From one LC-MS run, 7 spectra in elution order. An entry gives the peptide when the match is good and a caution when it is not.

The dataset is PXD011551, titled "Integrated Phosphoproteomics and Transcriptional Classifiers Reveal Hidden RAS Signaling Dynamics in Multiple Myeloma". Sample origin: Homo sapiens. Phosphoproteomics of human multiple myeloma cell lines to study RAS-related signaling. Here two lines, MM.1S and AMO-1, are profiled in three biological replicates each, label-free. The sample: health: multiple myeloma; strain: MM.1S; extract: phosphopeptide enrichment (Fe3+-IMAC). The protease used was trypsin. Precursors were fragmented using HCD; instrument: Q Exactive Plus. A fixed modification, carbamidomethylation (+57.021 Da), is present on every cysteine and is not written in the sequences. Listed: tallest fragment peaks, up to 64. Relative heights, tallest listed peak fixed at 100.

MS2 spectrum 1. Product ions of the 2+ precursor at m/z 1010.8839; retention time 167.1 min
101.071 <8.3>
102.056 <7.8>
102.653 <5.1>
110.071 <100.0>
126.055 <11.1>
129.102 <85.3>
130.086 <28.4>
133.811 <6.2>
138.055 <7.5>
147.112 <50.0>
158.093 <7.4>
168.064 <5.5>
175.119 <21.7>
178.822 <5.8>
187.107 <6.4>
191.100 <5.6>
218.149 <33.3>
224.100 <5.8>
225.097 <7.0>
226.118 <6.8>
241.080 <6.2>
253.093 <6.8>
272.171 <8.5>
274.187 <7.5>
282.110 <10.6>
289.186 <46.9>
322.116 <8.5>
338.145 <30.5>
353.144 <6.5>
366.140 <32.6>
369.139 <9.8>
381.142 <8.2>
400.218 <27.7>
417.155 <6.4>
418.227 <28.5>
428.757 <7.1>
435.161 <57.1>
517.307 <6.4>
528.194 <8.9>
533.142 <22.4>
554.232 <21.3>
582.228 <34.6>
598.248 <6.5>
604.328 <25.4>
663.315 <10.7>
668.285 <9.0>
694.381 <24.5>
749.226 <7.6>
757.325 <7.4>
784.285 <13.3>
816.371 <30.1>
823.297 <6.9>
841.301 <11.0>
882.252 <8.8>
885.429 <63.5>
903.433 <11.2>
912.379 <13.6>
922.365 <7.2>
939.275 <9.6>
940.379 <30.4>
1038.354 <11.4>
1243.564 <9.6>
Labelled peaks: 147.112 y1, 218.149 y2, 289.186 y3, 418.227 y4, 604.328 y6, 366.140 b3, 533.142 b4, 1038.354 b9, 129.102 y1-H2O, 130.086 y1-NH3, 400.218 y4-H2O, 885.429 y9-H3PO4, 435.161 b4-H3PO4, 582.228 b5-H3PO4, 749.226 b6-H2O, 784.285 b7-H3PO4, 841.301 b8-H3PO4, 940.379 b9-H3PO4, 338.145 a3, 187.107 internal SV, 225.097 internal DH-CO, 253.093 internal DH, 102.056 imm(E), 110.071 imm(H)
Possible identities:
1. (+42.01)-ADHS(+79.97)FSDGVPS(+79.97)DSVEAAK 0.98
Intensity explained: 68% | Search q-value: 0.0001 | Species: Homo sapiens | Precursor neutral mass: 2019.753 Da

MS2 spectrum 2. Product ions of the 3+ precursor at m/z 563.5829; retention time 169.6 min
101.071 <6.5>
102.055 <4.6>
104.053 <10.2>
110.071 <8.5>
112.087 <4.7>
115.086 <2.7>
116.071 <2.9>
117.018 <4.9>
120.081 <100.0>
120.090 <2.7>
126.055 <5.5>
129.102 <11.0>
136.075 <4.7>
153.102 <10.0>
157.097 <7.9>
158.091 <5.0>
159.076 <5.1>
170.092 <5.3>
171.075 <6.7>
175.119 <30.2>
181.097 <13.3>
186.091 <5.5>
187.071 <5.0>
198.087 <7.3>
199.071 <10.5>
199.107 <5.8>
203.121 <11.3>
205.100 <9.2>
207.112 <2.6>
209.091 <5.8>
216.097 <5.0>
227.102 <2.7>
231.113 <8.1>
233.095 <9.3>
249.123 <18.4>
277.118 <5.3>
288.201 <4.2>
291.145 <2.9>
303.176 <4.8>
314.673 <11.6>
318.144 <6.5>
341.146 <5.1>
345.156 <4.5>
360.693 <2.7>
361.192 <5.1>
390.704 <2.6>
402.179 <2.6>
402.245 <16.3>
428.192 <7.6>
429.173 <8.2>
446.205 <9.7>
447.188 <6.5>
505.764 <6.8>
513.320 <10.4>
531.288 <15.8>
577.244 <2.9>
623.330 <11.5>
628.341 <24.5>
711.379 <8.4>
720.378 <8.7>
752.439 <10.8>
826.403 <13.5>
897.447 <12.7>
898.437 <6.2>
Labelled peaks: 175.119 y1, 288.201 y2, 402.245 y3, 531.288 y4, 628.341 y5, 314.673 y5^2, 216.097 b2, 158.091 y1-NH3, 711.379 y6-H3PO4, 826.403 y7-H3PO4, 897.447 y8-H3PO4, 198.087 b2-H2O, 199.071 b2-NH3, 345.156 b3-H2O, 446.205 b4-H2O, 447.188 b4-NH3, 577.244 b5-H2O, 101.071 a1, 159.076 internal AD-CO, 187.071 internal AD, 199.107 internal PE-CO, 205.100 internal TM-CO, 209.091 internal PE-H2O, 227.102 internal PE, 231.113 internal FT-H2O, 233.095 internal TM, 249.123 internal FT, 341.146 internal PEN, 102.055 imm(E), 104.053 imm(M), 112.087 imm(R-NH3), 120.081 imm(F)
Possible identities:
1. QSFTMVADT(+79.97)PENLR 0.99
Intensity explained: 65% | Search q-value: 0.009 | Species: Homo sapiens | Precursor neutral mass: 1687.727 Da

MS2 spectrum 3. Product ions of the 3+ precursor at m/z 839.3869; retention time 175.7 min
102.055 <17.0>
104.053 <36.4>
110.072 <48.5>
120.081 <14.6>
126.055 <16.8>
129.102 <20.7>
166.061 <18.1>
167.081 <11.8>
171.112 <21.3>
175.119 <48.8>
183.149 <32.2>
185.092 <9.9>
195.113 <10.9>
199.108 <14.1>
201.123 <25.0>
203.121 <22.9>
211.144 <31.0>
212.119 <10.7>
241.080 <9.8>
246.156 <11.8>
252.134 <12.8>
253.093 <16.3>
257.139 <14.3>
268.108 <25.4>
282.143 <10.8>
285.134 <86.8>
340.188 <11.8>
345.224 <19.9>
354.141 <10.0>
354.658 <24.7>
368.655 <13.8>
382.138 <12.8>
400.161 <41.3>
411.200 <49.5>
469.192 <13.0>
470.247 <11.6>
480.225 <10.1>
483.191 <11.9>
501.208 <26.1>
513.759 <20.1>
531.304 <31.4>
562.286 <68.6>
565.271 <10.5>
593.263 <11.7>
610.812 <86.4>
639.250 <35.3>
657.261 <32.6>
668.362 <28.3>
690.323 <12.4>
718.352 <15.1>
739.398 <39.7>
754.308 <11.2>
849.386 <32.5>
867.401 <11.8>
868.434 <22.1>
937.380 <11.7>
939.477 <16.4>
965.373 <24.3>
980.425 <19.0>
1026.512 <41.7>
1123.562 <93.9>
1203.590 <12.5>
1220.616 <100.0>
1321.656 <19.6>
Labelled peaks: 175.119 y1, 345.224 y3, 531.304 y4, 668.362 y5, 739.398 y6, 868.434 y7, 939.477 y8, 470.247 y8^2, 1026.512 y9, 513.759 y9^2, 1123.562 y10, 562.286 y10^2, 1220.616 y11, 610.812 y11^2, 1321.656 y12, 285.134 b2, 400.161 b3, 501.208 b4, 965.373 b8, 483.191 b8^2, 1203.590 y11-NH3, 657.261 b6-H3PO4, 754.308 b7-H3PO4, 867.401 b8-H3PO4, 257.139 a2, 937.380 a8, 167.081 internal PS-H2O, 171.112 internal AV, 183.149 internal PL-CO, 185.092 internal PS, 195.113 internal PP, 199.108 internal TP, 201.123 internal VT, 211.144 internal PL, 253.093 internal HD, 282.143 internal PPS, 354.141 internal HDT, 593.263 internal PSAEAH, 102.055 imm(E), 104.053 imm(M), 110.072 imm(H), 120.081 imm(F)
Possible identities:
1. FHDTSS(+79.97)PLMVTPPSAEAHWAVR 0.70
2. FHDTS(+79.97)SPLMVTPPSAEAHWAVR 0.30
Too few site-determining ions to place the modification firmly.
Species: Homo sapiens | Precursor neutral mass: 2515.139 Da

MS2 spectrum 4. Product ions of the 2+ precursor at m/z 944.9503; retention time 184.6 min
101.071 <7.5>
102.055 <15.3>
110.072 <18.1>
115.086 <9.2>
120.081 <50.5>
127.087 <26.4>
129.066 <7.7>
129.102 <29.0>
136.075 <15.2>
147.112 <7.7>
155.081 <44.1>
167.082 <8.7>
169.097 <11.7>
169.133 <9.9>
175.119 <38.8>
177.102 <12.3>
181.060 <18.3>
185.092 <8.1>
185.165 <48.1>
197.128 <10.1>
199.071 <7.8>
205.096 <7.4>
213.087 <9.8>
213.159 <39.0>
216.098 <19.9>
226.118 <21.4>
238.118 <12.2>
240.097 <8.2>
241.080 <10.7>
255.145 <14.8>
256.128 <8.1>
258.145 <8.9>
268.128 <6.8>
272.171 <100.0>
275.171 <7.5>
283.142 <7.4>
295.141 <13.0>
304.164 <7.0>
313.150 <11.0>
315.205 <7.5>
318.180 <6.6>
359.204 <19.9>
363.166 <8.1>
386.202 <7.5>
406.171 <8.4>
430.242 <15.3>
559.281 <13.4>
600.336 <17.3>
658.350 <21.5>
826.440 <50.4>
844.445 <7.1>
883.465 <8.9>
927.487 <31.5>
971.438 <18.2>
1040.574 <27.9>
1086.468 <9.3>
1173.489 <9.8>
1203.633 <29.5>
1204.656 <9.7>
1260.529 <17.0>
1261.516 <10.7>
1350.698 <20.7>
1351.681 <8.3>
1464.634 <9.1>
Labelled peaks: 175.119 y1, 272.171 y2, 359.204 y3, 844.445 y8, 155.081 b2, 226.118 b3, 313.150 b4, 255.145 y2-NH3, 826.440 y8-H2O, 927.487 y9-H3PO4, 1040.574 y10-H3PO4, 1203.633 y11-H3PO4, 1350.698 y12-H3PO4, 295.141 b4-H2O, 127.087 a2, 167.082 internal PS-H2O, 169.097 internal PA, 185.092 internal PS, 216.098 internal SQ, 238.118 internal PAS-H2O, 256.128 internal PAS, 363.166 internal SQF, 101.071 imm(Q), 120.081 imm(F), 136.075 imm(Y)
Possible identities:
1. GPASQFYIT(+79.97)PSTSLSPR 0.70
2. GPASQFYITPSTS(+79.97)LSPR 0.10
3. GPASQFYITPS(+79.97)TSLSPR 0.10
4. GPASQFYITPST(+79.97)SLSPR 0.05
Too few site-determining ions to place the modification firmly.
Species: Homo sapiens | Precursor neutral mass: 1887.886 Da

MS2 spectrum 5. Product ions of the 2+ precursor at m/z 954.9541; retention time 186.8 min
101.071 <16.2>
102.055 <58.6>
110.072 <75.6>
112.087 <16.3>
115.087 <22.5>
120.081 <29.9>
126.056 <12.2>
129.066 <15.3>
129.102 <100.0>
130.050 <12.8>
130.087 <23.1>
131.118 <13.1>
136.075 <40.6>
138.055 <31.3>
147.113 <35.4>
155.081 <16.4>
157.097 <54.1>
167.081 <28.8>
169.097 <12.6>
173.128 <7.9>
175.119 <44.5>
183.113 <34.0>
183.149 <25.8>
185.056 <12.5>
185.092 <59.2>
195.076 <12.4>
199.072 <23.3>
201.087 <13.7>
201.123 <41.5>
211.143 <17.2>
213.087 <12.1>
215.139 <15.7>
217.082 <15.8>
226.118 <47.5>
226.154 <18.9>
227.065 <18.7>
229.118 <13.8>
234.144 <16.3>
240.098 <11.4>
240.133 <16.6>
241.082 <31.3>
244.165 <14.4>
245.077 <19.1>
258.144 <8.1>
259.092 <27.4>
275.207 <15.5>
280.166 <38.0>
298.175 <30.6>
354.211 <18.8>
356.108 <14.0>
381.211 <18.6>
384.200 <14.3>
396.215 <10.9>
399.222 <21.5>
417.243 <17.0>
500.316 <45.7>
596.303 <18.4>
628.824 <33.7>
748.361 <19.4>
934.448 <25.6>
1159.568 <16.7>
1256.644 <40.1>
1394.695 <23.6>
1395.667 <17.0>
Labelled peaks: 175.119 y1, 417.243 y3, 748.361 y6, 934.448 y7, 1256.644 y10, 628.824 y10^2, 185.092 b2, 298.175 b3, 399.222 b4, 167.081 b2-H2O, 280.166 b3-H2O, 381.211 b4-H2O, 157.097 a2, 102.055 imm(E), 112.087 imm(R-NH3)
Possible identities:
1. SPITSS(+79.97)PPKWMAEIER 0.75
2. SPITS(+79.97)SPPKWMAEIER 0.20
Too few site-determining ions to place the modification firmly.
Species: Homo sapiens | Precursor neutral mass: 1907.894 Da

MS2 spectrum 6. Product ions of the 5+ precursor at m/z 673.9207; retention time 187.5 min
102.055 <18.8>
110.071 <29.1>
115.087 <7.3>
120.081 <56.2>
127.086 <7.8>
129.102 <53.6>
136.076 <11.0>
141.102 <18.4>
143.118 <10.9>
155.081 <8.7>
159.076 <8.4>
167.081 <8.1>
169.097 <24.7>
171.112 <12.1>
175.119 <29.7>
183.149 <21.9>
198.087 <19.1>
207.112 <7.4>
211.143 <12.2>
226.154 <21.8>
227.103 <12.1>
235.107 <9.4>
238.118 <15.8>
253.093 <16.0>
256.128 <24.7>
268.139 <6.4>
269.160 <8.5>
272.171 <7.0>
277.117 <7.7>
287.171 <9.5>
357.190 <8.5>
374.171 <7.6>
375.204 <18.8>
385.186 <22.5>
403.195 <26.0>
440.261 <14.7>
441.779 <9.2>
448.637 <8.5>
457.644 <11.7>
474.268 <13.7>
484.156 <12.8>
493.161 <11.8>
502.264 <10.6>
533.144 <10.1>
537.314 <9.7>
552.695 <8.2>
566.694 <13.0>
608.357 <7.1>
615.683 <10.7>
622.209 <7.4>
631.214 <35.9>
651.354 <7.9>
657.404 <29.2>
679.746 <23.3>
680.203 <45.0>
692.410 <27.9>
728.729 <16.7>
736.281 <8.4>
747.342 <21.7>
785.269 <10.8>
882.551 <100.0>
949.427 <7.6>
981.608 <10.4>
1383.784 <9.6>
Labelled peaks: 175.119 y1, 657.404 y6, 882.551 y8, 441.779 y8^2, 981.608 y9, 608.357 y11^2, 692.410 y13^2, 253.093 b2, 615.683 b11^2, 680.203 b12^2, 728.729 b13^2, 785.269 b14^2, 457.644 b9-H3PO4^2, 493.161 b10-H3PO4^2, 533.144 b10-H2O^2, 566.694 b11-H3PO4^2, 631.214 b12-H3PO4^2, 679.746 b13-H3PO4^2, 736.281 b14-H3PO4^2, 127.086 internal PG-CO, 141.102 internal PA-CO, 143.118 internal VA-CO, 155.081 internal PG, 159.076 internal SA, 169.097 internal PA, 171.112 internal VA, 183.149 internal PL-CO, 207.112 internal SF-CO, 211.143 internal PL, 226.154 internal PK, 227.103 internal EP, 235.107 internal SF, 238.118 internal PAS-H2O, 256.128 internal PAS, 277.117 internal FE, 374.171 internal FEP, 403.195 internal PASF, 502.264 internal PASFV, 102.055 imm(E), 110.071 imm(H), 120.081 imm(F)
Possible identities:
1. HDS(+79.97)SGS(+79.97)GHSAFEPLVASGVPASFVPKPGSLKR 0.15
2. HDS(+79.97)S(+79.97)GSGHSAFEPLVASGVPASFVPKPGSLKR 0.15
3. HDS(+79.97)SGSGHS(+79.97)AFEPLVASGVPASFVPKPGSLKR 0.15
4. HDSS(+79.97)GS(+79.97)GHSAFEPLVASGVPASFVPKPGSLKR 0.15
Too few site-determining ions to place the modification firmly.
Precursor neutral mass: 3364.567 Da

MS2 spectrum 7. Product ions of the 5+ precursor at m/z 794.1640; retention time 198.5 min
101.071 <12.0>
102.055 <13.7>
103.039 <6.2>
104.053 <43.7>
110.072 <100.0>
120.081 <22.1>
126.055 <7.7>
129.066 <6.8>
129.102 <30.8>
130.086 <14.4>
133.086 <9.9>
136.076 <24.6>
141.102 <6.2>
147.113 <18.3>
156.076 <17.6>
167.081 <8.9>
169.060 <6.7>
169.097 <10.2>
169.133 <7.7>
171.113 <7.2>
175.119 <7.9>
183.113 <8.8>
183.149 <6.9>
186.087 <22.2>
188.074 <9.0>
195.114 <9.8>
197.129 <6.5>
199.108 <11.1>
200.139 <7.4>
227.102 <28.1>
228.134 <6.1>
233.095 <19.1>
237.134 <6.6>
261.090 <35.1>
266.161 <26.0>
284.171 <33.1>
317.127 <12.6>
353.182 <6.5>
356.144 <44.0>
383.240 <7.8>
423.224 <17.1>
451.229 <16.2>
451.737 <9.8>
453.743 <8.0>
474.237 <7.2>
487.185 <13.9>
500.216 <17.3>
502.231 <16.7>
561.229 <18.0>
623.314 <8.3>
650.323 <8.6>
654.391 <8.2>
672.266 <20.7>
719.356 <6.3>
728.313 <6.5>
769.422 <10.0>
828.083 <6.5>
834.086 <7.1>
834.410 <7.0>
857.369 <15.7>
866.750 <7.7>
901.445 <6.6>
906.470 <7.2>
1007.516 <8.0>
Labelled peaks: 147.113 y1, 284.171 y2, 383.240 y3, 654.391 y6, 769.422 y7, 906.470 y8, 453.743 y8^2, 1007.516 y9, 261.090 b2, 502.231 b5, 857.369 b8, 129.102 y1-H2O, 130.086 y1-NH3, 266.161 y2-H2O, 650.323 y11-H2O^2, 233.095 a2, 474.237 a5, 129.066 internal GA, 141.102 internal AP-CO, 169.097 internal AP, 169.133 internal VP-CO, 171.113 internal LG, 186.087 internal GQ, 195.114 internal PP, 197.129 internal VP, 199.108 internal PE-CO, 200.139 internal QV-CO, 227.102 internal PE, 228.134 internal QV, 237.134 internal VH, 317.127 internal MGQ, 356.144 internal PEE, 423.224 internal PPLD, 487.185 internal PEEM, 672.266 internal PEEMGQ, 101.071 imm(Q), 102.055 imm(E), 104.053 imm(M), 110.072 imm(H), 120.081 imm(F), 136.076 imm(Y)
Possible identities:
1. MELGAPEEMGQVPPLDS(+79.97)RPSS(+79.97)PALYFTHDASLVHK 0.25
2. MELGAPEEMGQVPPLDSRPS(+79.97)S(+79.97)PALYFTHDASLVHK 0.25
3. MELGAPEEMGQVPPLDSRPSS(+79.97)PALY(+79.97)FTHDASLVHK 0.15
4. MELGAPEEMGQVPPLDS(+79.97)RPS(+79.97)SPALYFTHDASLVHK 0.05
Too few site-determining ions to place the modification firmly.
Precursor neutral mass: 3965.784 Da